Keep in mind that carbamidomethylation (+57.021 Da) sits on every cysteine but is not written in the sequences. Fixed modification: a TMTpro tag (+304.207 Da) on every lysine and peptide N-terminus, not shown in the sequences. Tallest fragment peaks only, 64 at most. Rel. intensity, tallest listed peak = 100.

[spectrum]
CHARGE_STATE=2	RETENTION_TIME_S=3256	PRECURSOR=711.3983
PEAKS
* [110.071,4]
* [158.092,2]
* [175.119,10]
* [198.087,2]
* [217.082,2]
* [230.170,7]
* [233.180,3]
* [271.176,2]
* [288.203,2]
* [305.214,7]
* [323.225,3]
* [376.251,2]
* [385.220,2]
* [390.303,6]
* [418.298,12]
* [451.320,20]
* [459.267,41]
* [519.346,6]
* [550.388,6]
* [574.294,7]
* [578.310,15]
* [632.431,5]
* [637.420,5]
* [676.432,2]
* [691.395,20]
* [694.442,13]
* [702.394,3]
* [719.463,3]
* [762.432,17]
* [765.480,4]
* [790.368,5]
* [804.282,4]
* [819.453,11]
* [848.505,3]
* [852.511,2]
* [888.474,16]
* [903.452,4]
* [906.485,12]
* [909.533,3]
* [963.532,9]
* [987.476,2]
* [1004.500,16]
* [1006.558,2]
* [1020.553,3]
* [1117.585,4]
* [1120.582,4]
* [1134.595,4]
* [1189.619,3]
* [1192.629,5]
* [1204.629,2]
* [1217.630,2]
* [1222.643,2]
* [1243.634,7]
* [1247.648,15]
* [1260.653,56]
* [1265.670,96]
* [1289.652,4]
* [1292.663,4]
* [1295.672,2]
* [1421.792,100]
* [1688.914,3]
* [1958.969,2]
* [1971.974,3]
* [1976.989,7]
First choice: ITISEDGNLR
Confidence: near certain, 99%
Not ruled out: none
Modifications: only the fixed ones
Elemental formula: C54[13C]7H105N15[15N]2O21
Calculated mass: 1420.7846 Da
Error: -1.8 ppm
Share of listed intensity explained: 39%
Protein match: Contactin-4 (Cntn4, Q62845)
Taxon: Rattus norvegicus
Measured neutral mass: 1420.782 Da
Stretches of unproven order: none
Identified fragments: 1421.792: p | 459.267: y4 | 1004.500: y9 | 418.298: b1 | 175.119: y1 | 963.532: b6 | 305.214: intact tag | 574.294: y5 | 390.303: a1 | 519.346: b2 | 632.431: b3 | 790.368: y7 | 1134.595: b8 | 903.452: y8 | 719.463: b4 | 1020.553: b7 | 848.505: b5 | 702.394: p-H2O²⁺ | 271.176: y2-NH3 | 987.476: y9-NH3 | 158.092: y1-NH3 | 385.220: y3-NH3 | 288.203: y2

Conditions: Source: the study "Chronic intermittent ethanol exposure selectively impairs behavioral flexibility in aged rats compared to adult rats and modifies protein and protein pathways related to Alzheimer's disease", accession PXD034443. This sample is of Rattus norvegicus origin. Sample details: material: hippocampus; time: young adult (8 weeks old at start); tmt mix: ethanol gavage and water gavage rats; fraction: 22. Proteins were subjected to digestion with trypsin. Spectrometer: Q Exactive HF.